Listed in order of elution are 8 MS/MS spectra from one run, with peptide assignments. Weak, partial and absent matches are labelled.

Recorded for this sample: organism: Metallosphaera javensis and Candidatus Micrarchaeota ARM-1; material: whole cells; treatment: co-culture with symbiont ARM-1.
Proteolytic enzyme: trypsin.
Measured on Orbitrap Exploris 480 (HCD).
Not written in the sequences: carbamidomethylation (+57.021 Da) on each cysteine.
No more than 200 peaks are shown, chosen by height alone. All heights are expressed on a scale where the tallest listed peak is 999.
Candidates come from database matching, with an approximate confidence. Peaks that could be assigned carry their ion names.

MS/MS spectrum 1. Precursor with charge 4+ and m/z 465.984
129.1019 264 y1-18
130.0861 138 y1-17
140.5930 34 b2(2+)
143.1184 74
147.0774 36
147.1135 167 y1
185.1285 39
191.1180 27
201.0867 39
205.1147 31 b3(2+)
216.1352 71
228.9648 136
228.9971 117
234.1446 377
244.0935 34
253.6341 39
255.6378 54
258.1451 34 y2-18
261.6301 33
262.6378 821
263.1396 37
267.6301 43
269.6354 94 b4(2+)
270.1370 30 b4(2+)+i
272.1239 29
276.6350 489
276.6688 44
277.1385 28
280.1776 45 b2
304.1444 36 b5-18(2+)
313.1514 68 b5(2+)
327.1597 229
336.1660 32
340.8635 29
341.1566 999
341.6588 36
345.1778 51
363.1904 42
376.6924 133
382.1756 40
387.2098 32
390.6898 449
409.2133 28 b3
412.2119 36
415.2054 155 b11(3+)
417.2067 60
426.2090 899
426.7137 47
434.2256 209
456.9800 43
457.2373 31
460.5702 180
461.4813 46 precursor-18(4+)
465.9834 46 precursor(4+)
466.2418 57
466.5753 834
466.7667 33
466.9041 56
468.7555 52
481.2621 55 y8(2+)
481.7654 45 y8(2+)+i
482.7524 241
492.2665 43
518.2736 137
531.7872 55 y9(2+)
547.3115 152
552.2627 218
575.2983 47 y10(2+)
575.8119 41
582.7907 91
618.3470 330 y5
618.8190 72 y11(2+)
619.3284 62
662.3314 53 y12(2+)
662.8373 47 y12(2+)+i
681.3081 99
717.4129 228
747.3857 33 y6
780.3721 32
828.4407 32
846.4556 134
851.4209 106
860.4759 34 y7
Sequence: K(+14.02)HEESSSTTLEK(+14.02)EAEK (65%) / K(+14.02)HEESSSTTLEKE(+14.02)AEK (20%)
Precursor neutral mass: 1859.907 Da

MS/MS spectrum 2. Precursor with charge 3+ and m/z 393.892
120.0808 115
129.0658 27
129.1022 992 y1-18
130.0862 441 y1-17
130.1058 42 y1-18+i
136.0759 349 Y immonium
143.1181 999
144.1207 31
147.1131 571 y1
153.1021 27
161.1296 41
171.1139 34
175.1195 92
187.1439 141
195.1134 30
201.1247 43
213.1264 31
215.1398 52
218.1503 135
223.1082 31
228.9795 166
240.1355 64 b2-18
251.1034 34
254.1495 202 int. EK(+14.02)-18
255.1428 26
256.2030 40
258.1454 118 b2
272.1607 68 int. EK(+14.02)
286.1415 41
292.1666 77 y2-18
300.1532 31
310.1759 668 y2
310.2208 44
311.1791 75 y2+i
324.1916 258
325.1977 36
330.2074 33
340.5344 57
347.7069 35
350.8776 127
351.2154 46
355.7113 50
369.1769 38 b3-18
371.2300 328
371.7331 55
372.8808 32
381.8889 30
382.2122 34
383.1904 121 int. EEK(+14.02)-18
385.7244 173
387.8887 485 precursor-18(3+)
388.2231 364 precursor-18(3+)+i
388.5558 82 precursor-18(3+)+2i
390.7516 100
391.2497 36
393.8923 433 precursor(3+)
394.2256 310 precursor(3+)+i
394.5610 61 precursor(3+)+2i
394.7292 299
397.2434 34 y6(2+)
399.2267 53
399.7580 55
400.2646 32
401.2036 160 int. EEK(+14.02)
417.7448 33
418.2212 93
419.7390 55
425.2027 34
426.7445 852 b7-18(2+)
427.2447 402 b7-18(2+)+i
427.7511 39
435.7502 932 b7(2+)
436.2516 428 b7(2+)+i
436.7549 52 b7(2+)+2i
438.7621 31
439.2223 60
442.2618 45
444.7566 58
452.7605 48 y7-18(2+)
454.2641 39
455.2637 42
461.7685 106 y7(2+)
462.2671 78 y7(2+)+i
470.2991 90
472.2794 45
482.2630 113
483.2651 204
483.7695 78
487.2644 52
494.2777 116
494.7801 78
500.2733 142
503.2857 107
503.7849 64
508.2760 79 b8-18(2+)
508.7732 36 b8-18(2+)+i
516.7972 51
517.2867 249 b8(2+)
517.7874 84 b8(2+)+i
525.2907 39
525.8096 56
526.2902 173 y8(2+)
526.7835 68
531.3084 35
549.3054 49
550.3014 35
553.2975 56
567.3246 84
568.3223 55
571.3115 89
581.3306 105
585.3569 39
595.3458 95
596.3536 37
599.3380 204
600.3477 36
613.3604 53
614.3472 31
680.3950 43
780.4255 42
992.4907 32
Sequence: KEEK(+14.02)EIVYK (40%) / KEE(+14.02)KEIVYK (20%) / KEEKE(+14.02)IVYK (15%) / K(+14.02)EEKEIVYK (10%)
Precursor neutral mass: 1178.654 Da

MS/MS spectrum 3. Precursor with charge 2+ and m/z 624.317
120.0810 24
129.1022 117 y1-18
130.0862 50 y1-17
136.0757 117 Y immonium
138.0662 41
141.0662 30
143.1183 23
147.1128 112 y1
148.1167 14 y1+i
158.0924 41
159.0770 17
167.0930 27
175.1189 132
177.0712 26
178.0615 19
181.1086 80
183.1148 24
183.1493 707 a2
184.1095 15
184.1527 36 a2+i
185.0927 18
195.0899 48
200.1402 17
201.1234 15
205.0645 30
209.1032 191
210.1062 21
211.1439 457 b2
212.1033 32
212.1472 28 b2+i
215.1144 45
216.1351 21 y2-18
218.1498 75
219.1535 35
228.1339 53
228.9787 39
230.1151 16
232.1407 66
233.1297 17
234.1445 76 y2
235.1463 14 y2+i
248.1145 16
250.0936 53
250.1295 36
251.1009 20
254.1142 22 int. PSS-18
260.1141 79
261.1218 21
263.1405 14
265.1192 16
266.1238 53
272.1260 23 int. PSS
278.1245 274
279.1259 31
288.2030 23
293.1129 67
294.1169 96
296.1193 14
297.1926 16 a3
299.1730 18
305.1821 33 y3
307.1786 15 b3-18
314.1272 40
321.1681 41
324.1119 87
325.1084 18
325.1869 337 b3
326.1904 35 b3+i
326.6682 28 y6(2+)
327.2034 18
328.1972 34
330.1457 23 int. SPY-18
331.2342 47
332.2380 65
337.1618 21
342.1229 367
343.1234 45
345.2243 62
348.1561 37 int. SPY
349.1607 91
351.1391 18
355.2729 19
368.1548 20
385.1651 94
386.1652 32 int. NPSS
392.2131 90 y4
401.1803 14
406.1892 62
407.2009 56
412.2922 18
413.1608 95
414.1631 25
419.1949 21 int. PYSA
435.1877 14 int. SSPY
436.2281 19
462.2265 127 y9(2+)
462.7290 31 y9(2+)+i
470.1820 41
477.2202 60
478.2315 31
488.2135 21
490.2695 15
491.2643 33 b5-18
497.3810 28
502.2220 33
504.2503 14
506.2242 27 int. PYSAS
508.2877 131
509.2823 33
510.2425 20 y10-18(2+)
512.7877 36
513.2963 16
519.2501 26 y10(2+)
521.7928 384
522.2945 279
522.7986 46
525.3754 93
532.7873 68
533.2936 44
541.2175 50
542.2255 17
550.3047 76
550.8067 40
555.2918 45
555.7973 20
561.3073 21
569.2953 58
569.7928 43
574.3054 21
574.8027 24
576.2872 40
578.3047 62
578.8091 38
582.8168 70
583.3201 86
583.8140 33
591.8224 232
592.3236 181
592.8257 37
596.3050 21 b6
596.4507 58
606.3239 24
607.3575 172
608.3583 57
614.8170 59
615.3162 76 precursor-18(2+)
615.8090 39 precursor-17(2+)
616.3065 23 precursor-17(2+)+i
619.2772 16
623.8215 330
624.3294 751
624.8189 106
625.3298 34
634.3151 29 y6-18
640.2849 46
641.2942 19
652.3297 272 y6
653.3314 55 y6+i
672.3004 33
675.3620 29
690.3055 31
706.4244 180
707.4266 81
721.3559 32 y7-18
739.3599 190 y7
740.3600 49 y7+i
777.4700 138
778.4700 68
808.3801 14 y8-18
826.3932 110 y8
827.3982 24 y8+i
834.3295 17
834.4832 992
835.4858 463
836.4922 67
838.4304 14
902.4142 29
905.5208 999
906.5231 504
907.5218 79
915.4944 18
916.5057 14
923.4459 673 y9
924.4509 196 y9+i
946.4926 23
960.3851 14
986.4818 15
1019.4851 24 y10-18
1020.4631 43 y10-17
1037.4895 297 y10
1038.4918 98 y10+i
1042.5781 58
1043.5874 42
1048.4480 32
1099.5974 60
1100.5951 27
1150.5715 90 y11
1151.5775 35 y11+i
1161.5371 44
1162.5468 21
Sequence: PLNPSSPYSASK (99%)
PTMs: none; Monoisotopic mass: 1246.6194 Da; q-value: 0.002; Precursor neutral mass: 1246.619 Da

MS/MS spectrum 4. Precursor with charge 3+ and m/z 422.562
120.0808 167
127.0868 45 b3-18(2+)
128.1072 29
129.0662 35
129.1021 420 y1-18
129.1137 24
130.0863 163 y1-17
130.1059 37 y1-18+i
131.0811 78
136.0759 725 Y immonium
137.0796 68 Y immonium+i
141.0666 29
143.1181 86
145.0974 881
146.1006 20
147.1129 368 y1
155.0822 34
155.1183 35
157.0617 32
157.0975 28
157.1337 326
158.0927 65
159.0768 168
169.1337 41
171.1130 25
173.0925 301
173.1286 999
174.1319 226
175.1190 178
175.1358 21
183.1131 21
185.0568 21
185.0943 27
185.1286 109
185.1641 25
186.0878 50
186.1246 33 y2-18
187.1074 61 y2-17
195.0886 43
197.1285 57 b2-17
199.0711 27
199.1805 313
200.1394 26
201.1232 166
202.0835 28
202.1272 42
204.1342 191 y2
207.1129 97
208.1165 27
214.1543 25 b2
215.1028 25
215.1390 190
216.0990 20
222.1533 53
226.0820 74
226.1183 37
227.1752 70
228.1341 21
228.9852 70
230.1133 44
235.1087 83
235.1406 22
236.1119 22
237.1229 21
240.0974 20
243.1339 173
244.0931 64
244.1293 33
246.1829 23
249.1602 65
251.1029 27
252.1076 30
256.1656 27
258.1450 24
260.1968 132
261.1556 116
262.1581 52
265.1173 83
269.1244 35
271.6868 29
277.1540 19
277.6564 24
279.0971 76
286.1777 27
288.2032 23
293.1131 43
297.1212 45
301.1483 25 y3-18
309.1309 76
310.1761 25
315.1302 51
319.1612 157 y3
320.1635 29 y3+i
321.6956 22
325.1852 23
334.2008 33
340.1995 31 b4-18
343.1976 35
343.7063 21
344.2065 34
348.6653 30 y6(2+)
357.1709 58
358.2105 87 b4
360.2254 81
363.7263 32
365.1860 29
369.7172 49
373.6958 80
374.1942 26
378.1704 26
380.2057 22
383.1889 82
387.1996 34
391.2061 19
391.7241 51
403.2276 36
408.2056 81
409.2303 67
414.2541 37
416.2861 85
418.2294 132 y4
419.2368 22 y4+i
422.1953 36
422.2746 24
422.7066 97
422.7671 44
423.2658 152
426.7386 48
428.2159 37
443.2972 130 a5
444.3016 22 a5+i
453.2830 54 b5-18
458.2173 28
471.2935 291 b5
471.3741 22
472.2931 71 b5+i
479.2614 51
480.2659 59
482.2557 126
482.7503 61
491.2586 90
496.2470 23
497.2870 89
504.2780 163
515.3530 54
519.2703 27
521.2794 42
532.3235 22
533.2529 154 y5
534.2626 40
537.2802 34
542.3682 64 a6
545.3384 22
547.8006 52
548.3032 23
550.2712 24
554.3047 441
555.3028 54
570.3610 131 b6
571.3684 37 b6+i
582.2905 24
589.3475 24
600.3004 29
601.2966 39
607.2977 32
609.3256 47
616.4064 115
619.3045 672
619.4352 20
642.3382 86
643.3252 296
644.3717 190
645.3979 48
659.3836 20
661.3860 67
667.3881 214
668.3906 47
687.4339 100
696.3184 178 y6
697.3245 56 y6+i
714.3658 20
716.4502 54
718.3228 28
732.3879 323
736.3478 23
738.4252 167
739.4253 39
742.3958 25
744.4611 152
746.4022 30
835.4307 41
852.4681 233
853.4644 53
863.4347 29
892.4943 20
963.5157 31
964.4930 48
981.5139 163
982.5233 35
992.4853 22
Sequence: AK(+14.02)GSLVYDVDGK (85%)
PTMs: methylation on K2; Monoisotopic mass: 1264.6663 Da; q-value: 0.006; Precursor neutral mass: 1264.664 Da

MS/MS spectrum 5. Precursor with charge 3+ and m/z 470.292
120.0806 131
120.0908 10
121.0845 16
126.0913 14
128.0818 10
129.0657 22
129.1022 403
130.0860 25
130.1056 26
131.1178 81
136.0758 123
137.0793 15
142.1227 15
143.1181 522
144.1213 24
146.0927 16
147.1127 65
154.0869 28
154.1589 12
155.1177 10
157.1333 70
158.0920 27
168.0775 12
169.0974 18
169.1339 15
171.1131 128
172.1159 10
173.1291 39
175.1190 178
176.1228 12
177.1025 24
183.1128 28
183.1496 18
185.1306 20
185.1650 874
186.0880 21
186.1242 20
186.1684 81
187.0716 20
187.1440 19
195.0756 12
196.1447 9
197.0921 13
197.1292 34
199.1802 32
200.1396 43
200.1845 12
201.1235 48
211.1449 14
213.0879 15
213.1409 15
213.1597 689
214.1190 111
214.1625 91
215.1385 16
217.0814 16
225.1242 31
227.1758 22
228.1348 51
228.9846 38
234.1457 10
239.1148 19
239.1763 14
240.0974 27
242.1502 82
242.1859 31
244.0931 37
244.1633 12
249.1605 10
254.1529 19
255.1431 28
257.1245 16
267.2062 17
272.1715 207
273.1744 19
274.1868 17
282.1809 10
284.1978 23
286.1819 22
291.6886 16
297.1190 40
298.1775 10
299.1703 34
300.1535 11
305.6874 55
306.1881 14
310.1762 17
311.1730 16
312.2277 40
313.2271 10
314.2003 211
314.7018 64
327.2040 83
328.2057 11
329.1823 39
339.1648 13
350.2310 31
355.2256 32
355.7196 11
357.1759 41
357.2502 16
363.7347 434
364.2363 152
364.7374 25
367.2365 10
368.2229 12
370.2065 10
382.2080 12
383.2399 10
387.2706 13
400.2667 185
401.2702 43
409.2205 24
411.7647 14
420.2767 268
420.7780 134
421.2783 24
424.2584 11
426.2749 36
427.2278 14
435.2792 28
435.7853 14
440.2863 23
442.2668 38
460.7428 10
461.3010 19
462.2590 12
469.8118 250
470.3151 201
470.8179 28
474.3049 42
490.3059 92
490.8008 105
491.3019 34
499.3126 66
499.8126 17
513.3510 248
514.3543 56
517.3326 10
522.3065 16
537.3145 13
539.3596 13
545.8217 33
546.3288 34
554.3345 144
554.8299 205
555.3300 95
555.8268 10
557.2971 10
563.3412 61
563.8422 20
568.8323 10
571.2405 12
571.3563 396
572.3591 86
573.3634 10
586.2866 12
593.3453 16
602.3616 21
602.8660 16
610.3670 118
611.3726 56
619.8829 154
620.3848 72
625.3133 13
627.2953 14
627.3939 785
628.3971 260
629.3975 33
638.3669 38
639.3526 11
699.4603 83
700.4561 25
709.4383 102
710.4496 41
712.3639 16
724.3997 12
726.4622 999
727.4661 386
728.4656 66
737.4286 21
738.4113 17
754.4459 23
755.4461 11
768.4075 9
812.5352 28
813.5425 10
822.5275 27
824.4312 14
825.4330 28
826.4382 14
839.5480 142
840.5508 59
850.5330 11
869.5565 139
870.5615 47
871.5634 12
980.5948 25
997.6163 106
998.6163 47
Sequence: not identified
Precursor neutral mass: 1407.854 Da

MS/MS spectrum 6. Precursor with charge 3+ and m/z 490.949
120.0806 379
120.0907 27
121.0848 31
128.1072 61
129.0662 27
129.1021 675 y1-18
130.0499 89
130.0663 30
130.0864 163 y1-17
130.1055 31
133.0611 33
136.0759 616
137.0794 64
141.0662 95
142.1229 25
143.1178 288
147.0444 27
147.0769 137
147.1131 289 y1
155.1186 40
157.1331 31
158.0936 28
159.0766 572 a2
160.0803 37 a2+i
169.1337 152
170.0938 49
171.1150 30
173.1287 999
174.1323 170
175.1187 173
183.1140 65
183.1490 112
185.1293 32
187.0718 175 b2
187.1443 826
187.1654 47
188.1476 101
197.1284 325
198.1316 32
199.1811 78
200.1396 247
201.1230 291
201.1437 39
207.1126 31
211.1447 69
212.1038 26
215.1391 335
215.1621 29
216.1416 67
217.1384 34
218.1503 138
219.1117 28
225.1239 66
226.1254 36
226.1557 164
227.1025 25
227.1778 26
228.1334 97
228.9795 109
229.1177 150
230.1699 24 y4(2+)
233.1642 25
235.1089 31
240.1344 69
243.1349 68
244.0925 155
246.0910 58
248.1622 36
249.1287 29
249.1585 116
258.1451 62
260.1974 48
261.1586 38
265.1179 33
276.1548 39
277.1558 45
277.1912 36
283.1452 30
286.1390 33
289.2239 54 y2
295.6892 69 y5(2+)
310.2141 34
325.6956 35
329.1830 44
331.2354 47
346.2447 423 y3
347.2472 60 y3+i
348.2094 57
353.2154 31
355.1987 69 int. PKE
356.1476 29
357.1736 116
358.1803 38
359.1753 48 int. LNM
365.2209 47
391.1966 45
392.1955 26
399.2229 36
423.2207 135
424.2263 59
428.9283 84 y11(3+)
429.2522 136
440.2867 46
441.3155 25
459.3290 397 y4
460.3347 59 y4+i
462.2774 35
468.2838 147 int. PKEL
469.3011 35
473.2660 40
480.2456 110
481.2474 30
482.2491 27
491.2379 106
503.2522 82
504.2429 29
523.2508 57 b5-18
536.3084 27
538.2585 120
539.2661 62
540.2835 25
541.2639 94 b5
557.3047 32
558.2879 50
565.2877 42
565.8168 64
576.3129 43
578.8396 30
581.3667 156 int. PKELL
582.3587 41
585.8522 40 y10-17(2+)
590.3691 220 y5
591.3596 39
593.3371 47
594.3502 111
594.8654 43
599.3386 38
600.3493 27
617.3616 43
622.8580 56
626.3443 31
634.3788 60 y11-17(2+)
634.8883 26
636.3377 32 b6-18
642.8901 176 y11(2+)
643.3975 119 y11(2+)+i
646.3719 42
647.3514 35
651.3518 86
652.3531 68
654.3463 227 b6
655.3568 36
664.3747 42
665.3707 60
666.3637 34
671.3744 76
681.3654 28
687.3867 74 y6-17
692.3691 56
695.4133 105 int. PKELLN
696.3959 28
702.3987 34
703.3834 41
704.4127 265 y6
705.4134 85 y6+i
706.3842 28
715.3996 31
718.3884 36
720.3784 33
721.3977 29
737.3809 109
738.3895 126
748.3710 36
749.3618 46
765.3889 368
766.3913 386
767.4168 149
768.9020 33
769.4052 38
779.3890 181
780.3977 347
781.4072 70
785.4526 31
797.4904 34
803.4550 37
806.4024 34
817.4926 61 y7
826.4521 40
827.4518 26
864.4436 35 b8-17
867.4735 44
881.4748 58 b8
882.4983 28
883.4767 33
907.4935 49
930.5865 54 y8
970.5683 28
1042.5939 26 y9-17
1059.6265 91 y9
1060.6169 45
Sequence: DAPKELLNMIGK(+14.02)K (90%)
PTMs: methylation on K12; Monoisotopic mass: 1469.8276 Da; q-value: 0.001; Precursor neutral mass: 1469.825 Da

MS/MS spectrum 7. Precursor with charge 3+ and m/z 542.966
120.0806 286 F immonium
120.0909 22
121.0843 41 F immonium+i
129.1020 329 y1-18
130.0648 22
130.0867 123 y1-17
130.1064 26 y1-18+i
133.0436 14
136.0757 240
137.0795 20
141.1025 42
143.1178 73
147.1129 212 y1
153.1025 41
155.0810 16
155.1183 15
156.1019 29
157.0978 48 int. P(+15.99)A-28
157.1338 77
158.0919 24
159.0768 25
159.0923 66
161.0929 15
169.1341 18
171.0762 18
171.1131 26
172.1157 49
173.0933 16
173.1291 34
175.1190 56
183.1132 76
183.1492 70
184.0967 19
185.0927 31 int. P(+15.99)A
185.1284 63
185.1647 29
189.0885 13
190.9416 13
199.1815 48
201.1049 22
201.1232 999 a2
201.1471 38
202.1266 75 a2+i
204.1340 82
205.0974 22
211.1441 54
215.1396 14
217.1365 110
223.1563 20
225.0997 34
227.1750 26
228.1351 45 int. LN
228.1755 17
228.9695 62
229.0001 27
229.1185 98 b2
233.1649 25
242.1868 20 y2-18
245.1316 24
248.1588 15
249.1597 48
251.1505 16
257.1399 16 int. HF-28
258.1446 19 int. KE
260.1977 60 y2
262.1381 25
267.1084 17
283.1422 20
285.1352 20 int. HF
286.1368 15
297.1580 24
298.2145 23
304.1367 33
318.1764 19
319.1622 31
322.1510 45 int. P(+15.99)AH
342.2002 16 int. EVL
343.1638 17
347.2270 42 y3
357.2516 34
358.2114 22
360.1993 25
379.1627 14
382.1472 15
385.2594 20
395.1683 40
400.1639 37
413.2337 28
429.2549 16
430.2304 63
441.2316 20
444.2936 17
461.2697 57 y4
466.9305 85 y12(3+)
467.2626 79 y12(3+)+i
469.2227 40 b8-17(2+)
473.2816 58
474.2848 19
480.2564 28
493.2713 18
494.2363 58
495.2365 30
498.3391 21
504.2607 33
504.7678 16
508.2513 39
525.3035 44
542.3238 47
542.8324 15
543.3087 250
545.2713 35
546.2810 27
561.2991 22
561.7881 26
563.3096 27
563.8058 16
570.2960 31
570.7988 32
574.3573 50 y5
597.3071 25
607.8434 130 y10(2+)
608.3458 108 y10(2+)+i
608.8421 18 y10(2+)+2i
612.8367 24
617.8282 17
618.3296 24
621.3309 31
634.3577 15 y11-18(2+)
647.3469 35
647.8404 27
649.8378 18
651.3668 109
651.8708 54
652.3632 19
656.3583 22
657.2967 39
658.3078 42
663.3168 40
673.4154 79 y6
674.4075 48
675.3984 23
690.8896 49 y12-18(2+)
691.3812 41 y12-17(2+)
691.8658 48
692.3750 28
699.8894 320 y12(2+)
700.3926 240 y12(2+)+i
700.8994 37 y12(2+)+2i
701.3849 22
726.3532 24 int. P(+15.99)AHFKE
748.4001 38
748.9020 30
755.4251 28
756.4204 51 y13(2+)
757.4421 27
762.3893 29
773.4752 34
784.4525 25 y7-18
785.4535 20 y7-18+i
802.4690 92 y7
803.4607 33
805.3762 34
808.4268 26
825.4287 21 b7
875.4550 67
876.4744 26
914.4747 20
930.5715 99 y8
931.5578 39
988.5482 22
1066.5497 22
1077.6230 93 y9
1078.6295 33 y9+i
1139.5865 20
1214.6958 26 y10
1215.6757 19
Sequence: DLP(+15.99)AHFKEVLNSIK (55%) / DLPAH(+15.99)FKEVLNSIK (10%)
Precursor neutral mass: 1625.876 Da

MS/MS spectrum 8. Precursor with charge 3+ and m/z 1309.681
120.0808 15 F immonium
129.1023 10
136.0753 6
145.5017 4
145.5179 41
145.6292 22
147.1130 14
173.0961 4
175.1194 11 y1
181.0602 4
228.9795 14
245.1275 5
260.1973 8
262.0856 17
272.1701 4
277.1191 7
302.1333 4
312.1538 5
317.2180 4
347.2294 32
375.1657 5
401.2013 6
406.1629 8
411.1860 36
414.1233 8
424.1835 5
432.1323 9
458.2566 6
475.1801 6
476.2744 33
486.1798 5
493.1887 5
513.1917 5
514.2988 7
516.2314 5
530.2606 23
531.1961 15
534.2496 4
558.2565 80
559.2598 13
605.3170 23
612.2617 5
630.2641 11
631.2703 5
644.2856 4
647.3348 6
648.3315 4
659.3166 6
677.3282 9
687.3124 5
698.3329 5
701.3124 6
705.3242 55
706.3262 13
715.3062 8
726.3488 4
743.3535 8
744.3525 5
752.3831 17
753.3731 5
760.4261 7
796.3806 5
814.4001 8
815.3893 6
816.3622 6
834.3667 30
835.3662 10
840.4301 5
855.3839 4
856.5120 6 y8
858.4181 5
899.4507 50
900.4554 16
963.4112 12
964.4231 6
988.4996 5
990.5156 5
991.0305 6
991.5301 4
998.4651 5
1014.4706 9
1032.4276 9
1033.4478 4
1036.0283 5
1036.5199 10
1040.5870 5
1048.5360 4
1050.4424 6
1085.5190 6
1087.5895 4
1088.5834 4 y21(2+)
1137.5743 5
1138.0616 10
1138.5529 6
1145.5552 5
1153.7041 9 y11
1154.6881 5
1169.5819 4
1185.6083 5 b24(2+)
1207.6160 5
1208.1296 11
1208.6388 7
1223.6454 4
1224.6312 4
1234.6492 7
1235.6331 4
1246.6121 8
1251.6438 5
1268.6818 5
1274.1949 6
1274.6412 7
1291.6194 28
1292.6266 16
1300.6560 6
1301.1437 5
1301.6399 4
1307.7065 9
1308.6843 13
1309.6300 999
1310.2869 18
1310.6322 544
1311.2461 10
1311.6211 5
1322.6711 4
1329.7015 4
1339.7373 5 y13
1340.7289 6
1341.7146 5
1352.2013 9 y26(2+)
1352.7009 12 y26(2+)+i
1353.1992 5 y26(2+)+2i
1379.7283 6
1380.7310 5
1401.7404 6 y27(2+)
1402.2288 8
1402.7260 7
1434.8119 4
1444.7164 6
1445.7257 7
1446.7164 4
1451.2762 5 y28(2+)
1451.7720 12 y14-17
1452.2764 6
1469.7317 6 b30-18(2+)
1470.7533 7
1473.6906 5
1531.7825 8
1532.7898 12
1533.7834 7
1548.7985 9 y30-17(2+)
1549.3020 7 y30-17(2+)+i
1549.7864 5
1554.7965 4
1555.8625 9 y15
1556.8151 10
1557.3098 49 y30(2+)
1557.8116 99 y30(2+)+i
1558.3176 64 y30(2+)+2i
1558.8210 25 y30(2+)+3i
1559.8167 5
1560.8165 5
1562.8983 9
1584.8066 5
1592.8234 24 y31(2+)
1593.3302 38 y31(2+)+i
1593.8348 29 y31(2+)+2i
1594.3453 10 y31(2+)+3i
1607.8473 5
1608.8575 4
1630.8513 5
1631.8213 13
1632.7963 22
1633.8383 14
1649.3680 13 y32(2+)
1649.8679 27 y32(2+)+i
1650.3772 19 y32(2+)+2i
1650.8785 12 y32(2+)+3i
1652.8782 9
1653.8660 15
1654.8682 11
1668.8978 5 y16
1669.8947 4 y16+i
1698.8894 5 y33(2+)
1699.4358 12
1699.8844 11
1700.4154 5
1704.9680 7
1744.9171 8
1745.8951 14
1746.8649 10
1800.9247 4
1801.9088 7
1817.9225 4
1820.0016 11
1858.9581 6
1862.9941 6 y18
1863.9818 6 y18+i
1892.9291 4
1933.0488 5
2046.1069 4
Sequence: GGDAEVVLAPDVVGVFSHEALGHLSEADLAINGILGNLR at M+2 (50%)
Precursor neutral mass: 3926.021 Da (M+2 peak)